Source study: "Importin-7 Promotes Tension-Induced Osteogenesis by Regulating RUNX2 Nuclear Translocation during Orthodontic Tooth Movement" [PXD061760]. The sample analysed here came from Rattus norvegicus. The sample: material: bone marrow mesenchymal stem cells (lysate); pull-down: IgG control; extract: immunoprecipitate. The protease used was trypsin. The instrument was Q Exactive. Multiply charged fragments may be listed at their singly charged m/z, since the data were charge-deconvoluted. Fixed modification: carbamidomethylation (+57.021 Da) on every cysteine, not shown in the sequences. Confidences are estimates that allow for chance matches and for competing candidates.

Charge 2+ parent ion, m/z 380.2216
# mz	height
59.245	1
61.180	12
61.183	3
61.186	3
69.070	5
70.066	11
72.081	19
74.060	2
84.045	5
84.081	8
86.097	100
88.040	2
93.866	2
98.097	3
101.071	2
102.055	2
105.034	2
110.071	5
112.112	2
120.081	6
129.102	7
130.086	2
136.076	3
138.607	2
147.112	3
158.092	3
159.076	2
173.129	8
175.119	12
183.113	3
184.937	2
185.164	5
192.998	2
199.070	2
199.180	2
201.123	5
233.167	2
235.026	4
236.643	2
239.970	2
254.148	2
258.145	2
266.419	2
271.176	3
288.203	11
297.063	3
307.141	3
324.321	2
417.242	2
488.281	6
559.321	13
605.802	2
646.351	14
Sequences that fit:
1. ISAAELR	high
Molecular formula: C32H58N10O11; Precursor error: -0.0 ppm; Intensity explained: 58%; Specificity: one end was not made by the enzyme; Residues the ladder does not order: none
What each peak is: 175.119 = y1 +R, 288.203 = y2 +L, 417.242 = y3 +E, 488.281 = y4 +A, 559.321 = y5 +A, 646.351 = y6 +S, 201.123 = b2 +IS, 158.092 = y1-NH3, 271.176 = y2-NH3, 183.113 = b2-H2O, 254.148 = b3-H2O, 173.129 = a2, 159.076 = internal SA, 84.045 = imm. E-H2O, 86.097 = imm. L/I, 102.055 = imm. E